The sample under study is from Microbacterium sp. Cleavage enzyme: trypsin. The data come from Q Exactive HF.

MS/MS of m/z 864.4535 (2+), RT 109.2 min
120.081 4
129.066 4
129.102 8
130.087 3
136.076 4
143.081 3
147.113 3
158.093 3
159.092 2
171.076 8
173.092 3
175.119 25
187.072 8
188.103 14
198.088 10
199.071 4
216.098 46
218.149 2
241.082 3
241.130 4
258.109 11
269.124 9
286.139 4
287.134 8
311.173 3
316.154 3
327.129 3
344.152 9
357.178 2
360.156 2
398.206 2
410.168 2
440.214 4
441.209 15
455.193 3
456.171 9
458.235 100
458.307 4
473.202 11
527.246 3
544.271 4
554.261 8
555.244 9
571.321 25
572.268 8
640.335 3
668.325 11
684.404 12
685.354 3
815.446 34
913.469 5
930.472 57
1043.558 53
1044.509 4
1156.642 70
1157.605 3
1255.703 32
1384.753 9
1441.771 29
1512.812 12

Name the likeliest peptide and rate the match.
{"NTAGEVLIDMIIPGER": "almost certain, 99%"}

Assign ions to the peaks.
458.235 [y4] | 1156.642 [y10] | 930.472 [y8] | 1043.558 [y9] | 216.098 [b2] | 815.446 [y7] | 1255.703 [y11] | 1441.771 [y13] | 571.321 [y5] | 175.119 [y1] | 441.209 [y4-NH3] | 188.103 [a2] | 1512.812 [y14] | 684.404 [y6] | 668.325 [b7-NH3] | 258.109 [internal-AGE] | 473.202 [b5] | 198.088 [b2-H2O] | 269.124 [b3-H2O] | 555.244 [b6-NH3] | 1384.753 [y12] | 456.171 [b5-NH3] | 187.072 [internal-GE] | 572.268 [b6] | 554.261 [b6-H2O] | 287.134 [b3] | 913.469 [b9] | 286.139 [internal-GEV] | 129.066 [internal-AG] | 199.071 [b2-NH3] | 544.271 [a6] | 1044.509 [b10] | 455.193 [b5-H2O] | 327.129 [b4-NH3] | 173.092 [internal-TA] | 158.093 [y1-NH3] | 685.354 [b7] | 357.178 [internal-AGEV]

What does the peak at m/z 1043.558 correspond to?
The ion at m/z 1043.558 is y9, corresponding to the last 9 residues (IDMIIPGER), charge 1+.